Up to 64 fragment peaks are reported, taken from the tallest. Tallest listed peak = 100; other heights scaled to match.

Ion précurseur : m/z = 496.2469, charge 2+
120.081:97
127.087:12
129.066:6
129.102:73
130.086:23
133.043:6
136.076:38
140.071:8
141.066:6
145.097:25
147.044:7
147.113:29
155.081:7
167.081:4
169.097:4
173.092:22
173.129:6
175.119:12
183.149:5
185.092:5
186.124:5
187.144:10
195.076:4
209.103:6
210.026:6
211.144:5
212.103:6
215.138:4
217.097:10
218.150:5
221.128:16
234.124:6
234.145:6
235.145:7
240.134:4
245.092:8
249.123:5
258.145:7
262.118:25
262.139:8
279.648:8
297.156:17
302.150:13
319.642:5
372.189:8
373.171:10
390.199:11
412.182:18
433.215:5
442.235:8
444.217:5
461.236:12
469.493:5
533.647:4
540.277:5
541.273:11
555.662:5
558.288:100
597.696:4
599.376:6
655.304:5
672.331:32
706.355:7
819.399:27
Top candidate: ATFNPAQDK
Estimated confidence: 99%
Modifications: none
Molecular formula: C43H66N12O15
Calculated mass: 990.4771 Da
Precursor error: +2.2 ppm
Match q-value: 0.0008
Species: Homo sapiens
Measured neutral mass: 990.479 Da
Stretches of unproven order: A1-T2
Fragment annotation:
imm F: 120.081
y1-H2O: 129.102
y1-NH3: 130.086
a2: 145.097
y1: 147.113
b2-H2O: 155.081
int PA: 169.097
b2: 173.092
int NP: 212.103
int TF-CO: 221.128
int FN-CO: 234.124
int TF: 249.123
int FN: 262.118
y2: 262.139
y5++: 279.648
int PAQ: 297.156
b3-H2O: 302.150
y3-H2O: 372.189
y3-NH3: 373.171
y3: 390.199
int PAQD: 412.182
y4: 461.236
y5-H2O: 540.277
y5: 558.288
y6-NH3: 655.304
y6: 672.331
y7: 819.399

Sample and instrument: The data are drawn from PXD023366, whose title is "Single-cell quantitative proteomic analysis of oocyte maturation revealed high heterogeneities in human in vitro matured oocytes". The biological source of the sample is Homo sapiens. Experimental condition: material: oocyte (single cell); time: metaphase II; treatment: in vivo maturation. Protease: trypsin. Instrument and fragmentation method: Q Exactive HF, HCD.